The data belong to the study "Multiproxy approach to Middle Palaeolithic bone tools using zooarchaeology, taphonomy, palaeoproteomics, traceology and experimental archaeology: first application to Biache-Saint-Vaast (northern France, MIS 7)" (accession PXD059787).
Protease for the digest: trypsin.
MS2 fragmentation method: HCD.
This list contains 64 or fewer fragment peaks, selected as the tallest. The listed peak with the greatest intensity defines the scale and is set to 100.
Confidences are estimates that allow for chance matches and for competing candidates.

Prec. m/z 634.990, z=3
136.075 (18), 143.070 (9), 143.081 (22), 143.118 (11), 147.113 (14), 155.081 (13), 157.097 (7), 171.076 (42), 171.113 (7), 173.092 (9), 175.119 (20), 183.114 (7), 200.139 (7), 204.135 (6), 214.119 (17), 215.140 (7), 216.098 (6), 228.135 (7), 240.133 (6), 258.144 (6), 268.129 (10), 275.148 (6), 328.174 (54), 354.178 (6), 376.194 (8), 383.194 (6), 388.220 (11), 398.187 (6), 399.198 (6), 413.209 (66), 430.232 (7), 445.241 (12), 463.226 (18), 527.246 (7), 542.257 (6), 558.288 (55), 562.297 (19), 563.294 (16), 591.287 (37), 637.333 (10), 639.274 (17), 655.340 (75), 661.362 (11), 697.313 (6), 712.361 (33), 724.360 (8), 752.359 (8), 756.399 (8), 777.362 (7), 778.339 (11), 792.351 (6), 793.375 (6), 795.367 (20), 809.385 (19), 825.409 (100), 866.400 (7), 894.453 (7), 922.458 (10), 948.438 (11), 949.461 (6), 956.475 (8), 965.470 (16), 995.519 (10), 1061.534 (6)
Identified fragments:
mz,ion
147.11,y1
204.14,y2
388.22,y4
445.24,y5
558.29,y6
655.34,y7
328.17,y7(2+)
712.36,y8
825.41,y9
413.21,y9(2+)
995.52,y11
157.10,b2
383.19,b4
795.37,b9
965.47,b11
214.12,y5-H2O(2+)
637.33,y7-H2O
777.36,b9-H2O
778.34,b9-NH3
948.44,b11-NH3
1061.53,b12-NH3
143.08,int. GP(+15.99)-CO
143.12,int. IG-CO
155.08,int. GP
171.08,int. GP(+15.99)
171.11,int. IG
200.14,int. NI-CO
228.14,int. NI
268.13,int. P(+15.99)GP
Suggested sequence: VGP(+15.99)P(+15.99)GPSGNIGLP(+15.99)GPP(+15.99)GPSGK [40%] / VGPP(+15.99)GP(+15.99)SGNIGLP(+15.99)GPP(+15.99)GPSGK [25%]